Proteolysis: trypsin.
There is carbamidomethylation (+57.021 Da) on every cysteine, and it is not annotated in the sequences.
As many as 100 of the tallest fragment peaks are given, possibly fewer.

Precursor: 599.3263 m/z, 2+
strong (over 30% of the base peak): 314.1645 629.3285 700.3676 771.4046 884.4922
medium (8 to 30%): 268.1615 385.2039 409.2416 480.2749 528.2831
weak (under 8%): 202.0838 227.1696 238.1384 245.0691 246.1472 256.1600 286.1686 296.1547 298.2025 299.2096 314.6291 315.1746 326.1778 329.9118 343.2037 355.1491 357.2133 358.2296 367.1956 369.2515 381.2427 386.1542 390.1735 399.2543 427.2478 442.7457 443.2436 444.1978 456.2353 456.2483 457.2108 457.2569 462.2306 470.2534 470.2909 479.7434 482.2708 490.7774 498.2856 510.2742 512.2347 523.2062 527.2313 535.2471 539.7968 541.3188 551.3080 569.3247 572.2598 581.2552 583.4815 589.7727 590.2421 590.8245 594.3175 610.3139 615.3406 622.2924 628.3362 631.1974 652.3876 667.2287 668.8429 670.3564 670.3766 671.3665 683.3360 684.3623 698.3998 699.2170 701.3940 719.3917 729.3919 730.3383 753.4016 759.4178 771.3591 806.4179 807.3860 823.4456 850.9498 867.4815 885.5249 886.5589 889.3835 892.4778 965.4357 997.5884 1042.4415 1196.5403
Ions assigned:
mz,ion
286.1686,a3
296.1547,b3-H2O
314.1645,b3
315.1746,y6^2
326.1778,y3-NH3
343.2037,y3
357.2133,int. LAAT
399.2543,a4
409.2416,b4-H2O
427.2478,b4
442.7457,y9^2
457.2569,y4
470.2909,a5
480.2749,b5-H2O
490.7774,y10-NH3^2
498.2856,b5
528.2831,y5
551.3080,b6-H2O
569.3247,b6
590.8245,precursor-NH3^2
629.3285,y6
670.3766,b7
683.3360,y7-NH3
700.3676,y7
753.4016,y8-H2O
771.4046,y8
867.4815,y9-NH3
884.4922,y9
997.5884,y10
Rank 1: EAILAATANPAR
Assignment confidence: 99%
Elemental formula: C51H88N16O17
Theoretical neutral mass: 1196.6513 Da
Matched intensity: 72%
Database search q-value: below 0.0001
Measured neutral mass: 1196.638 Da
Order not fixed by the main ion series: E1-A2, P10-R12